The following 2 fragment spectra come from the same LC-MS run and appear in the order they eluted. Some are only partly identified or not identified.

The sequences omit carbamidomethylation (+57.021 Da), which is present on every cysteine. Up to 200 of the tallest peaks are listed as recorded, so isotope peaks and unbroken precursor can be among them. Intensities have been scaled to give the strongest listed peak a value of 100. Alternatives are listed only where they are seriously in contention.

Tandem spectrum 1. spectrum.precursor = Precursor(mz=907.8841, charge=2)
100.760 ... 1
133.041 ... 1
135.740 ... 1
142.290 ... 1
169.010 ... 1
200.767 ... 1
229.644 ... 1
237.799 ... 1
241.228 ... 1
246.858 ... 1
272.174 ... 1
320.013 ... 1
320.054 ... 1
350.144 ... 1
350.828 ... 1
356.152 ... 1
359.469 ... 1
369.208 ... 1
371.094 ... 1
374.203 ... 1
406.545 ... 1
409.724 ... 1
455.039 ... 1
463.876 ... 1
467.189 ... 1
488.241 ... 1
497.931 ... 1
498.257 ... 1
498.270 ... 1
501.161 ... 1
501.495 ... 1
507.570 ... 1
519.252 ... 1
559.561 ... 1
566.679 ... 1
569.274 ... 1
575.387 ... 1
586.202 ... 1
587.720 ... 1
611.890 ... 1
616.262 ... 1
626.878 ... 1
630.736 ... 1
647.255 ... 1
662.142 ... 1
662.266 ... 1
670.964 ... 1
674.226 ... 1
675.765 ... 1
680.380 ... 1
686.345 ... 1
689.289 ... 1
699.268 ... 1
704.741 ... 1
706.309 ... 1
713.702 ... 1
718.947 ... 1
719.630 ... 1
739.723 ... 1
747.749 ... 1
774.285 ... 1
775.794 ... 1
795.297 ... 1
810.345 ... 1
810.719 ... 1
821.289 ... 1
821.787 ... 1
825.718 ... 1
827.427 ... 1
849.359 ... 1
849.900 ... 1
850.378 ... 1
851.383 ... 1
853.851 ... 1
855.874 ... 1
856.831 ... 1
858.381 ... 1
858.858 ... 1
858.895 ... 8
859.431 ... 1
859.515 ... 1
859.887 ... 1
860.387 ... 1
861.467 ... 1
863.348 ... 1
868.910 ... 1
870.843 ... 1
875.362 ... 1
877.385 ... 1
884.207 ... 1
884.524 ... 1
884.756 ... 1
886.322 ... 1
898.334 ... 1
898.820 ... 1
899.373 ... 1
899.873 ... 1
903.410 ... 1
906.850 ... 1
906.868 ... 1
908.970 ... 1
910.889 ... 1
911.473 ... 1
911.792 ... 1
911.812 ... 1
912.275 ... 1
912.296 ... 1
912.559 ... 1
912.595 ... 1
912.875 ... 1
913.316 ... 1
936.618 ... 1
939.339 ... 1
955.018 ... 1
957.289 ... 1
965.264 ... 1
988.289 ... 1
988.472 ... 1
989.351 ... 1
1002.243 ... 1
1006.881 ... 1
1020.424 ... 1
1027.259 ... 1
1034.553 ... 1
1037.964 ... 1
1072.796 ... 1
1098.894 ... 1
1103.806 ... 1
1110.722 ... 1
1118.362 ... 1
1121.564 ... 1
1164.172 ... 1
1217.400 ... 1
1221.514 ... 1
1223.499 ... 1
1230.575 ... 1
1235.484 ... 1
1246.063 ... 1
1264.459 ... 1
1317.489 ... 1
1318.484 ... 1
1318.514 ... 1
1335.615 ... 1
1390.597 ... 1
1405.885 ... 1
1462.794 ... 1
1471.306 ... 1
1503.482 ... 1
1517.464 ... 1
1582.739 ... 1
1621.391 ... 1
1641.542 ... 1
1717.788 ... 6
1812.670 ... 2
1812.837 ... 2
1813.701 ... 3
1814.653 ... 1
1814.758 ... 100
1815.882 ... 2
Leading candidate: RFSDS[+79.9663]EGEETVPEPR - doubtful / RFS[+79.9663]DSEGEETVPEPR - doubtful / RFSDSEGEET[+79.9663]VPEPR - doubtful
Explained peaks under the best match:
272.174: y2
498.270: y4
680.380: y6-H2O
699.268: b12-NH3²⁺
827.427: y7
858.895: precursor-H3PO4²⁺
899.373: precursor-NH3²⁺
1317.489: b11
1318.484: b11 iso1
1814.758: precursor

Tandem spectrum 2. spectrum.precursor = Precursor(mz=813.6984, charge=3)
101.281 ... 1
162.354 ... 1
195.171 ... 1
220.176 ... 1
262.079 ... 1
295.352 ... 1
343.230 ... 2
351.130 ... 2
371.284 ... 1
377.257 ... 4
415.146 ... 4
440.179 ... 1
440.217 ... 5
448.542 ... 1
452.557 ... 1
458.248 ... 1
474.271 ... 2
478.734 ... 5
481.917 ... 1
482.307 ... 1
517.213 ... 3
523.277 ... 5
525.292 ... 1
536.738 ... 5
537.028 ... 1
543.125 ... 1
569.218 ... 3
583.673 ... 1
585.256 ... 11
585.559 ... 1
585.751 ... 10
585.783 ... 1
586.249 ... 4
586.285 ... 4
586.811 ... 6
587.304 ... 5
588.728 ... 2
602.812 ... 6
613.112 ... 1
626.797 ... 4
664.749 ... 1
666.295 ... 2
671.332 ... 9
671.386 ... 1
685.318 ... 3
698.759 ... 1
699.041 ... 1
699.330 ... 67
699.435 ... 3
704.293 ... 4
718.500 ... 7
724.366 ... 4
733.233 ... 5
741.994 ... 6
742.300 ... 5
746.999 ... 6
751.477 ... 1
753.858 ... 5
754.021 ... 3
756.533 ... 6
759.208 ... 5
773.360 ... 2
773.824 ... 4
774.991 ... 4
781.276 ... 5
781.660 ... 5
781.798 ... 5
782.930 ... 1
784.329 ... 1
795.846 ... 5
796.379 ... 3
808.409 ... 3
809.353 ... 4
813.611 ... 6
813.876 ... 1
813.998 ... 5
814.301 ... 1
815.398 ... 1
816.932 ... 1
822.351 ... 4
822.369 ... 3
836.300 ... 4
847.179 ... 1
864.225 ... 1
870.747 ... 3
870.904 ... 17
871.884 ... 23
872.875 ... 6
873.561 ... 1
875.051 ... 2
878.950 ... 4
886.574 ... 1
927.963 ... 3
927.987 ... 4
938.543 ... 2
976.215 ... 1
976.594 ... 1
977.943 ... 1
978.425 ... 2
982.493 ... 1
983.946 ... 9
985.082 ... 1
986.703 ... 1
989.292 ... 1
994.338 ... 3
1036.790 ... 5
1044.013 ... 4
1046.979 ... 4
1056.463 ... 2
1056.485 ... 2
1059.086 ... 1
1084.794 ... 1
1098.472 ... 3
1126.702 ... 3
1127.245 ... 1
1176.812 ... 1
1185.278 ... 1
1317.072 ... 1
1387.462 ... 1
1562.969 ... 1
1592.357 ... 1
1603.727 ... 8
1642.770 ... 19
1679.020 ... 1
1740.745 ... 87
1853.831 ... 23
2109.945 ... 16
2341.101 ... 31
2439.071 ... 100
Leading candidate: AEEQQLPPPLS[+79.9663]PPS[+79.9663]PSTPNHR - tentative / AEEQQLPPPLS[+79.9663]PPSPST[+79.9663]PNHR - doubtful
Explained peaks under the best match:
440.179: b4-H2O
523.277: y4
569.218: b5-NH3
585.256: y10²⁺
671.332: a6
699.330: b6
746.999: y19³⁺
773.360: y14-H3PO4²⁺
773.824: y13²⁺
796.379: b7
808.409: y7
822.351: y14²⁺
1642.770: y15-H3PO4
1740.745: y15
1853.831: y16
2109.945: y18
2439.071: precursor

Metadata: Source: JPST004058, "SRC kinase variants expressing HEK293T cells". Source organism: Homo sapiens. The sample: strain: HEK293T; material: cell lysate; extract: TiO2 phosphopeptide enrichment. Peptides were generated by digestion with trypsin.